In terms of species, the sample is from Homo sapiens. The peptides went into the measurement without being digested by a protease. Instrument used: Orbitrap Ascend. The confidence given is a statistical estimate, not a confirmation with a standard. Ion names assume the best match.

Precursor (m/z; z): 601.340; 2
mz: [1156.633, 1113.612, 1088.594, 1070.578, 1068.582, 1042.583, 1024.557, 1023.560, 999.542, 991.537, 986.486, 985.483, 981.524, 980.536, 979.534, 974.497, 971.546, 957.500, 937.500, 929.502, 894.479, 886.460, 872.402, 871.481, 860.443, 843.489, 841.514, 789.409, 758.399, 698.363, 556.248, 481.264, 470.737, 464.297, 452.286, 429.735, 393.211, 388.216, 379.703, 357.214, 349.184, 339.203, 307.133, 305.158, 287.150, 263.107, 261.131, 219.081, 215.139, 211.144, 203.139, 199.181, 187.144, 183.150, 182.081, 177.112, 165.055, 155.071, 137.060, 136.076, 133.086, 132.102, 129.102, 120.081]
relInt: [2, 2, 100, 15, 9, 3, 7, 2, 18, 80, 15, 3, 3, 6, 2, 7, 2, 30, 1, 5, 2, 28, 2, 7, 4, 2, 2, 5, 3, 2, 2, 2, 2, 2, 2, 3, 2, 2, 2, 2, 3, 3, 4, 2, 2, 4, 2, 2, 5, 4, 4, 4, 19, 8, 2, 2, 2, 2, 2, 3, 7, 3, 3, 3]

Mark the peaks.
ion	m/z
y1	132.102
y2	203.139
y7	894.479
y8	991.537
y9	1088.594
b2	211.144
b4	464.297
b7	871.481
b8	999.542
b9	1070.578
b8-H2O	981.524
a2	183.150
a7	843.489
a8	971.546
a9	1042.583
PPRYPF internal	758.399
PRYPFQ internal	789.409
imm. F	120.081
imm. Y	136.076

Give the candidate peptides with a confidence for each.
  IPPRYPFQAL | 99%